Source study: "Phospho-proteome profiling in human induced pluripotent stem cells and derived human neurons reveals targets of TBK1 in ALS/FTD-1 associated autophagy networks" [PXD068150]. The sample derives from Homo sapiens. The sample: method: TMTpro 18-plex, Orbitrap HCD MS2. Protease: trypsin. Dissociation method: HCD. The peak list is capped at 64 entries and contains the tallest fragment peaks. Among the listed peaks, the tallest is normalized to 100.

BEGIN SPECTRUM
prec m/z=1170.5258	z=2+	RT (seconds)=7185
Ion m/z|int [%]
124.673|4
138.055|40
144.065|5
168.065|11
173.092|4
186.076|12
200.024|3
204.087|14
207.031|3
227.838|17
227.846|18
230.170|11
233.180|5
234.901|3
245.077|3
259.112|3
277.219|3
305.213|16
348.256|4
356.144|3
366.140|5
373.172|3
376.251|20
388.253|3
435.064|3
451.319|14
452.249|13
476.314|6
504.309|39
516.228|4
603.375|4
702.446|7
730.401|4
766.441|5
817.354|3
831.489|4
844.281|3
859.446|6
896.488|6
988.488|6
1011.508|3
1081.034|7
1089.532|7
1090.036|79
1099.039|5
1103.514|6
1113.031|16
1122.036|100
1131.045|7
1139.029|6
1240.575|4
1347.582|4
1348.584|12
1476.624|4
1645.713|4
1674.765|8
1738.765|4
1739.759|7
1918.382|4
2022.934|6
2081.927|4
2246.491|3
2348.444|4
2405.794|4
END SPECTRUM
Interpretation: [TMTpro]-AQPEEEDEDEVS[Phospho]M[Oxidation]K[TMTpro] (firm)
Formula: C81[13C]14H153N18[15N]4O41PS; Monoisotopic mass: 2339.0373 Da; Precursor error: -0.1 ppm; Share of listed intensity explained: 22%; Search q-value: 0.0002; Protein match: FK506-binding protein 15 (FKBP15, Q5T1M5); Protein's organism: Homo sapiens; Measured neutral mass: 2339.037 Da; Order not fixed by the main ion series: P3-E4, E8-D9, V11-M13
Assignments:
mz,ion
305.213,cleaved tag
348.256,a1
376.251,b1
451.319,y1
476.314,a2
504.309,b2
730.401,b4
766.441,y4-H3PO4
859.446,b5
988.488,b6
1103.514,b7
1347.582,b9
1476.624,b10
1738.765,y12-H3PO4
1739.759,y12-H3PO4 iso1